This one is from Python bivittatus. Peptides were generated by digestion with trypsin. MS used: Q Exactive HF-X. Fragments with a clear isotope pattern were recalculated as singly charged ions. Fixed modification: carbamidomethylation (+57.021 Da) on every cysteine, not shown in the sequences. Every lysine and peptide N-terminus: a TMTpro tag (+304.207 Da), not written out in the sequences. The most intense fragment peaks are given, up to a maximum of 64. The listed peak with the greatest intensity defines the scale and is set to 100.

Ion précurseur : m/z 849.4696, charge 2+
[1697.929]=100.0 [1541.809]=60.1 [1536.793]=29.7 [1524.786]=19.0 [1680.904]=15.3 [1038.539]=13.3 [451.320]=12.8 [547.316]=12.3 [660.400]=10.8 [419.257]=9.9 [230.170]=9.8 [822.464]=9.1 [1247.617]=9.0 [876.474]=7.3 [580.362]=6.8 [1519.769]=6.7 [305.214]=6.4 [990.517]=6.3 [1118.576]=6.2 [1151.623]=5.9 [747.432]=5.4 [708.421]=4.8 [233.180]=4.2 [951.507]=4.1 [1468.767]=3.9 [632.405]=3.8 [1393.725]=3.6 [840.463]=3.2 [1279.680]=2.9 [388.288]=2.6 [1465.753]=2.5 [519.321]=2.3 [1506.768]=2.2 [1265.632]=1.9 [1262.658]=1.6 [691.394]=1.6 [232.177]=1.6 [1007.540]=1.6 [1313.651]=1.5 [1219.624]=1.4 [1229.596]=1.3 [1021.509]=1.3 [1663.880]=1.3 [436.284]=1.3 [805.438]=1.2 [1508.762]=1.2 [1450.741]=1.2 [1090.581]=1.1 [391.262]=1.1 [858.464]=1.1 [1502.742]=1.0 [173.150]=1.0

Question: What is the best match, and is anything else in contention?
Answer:
1. NQLSENQEK [99%]

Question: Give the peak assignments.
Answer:
305.214 tag ion
391.262 a1
419.257 b1
451.320 y1
519.321 a2
547.316 b2
580.362 y2
632.405 a3
660.400 b3
691.394 y3-NH3
708.421 y3
747.432 b4
805.438 y4-NH3
822.464 y4
840.463 precursor-H2O^2
858.464 b5-H2O
876.474 b5
951.507 y5
990.517 b6
1021.509 y6-NH3
1038.539 y6
1090.581 a7
1118.576 b7
1151.623 y7
1219.624 a8
1247.617 b8
1262.658 y8-NH3
1279.680 y8
1697.929 precursor

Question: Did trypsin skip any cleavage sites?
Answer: Zero missed sites.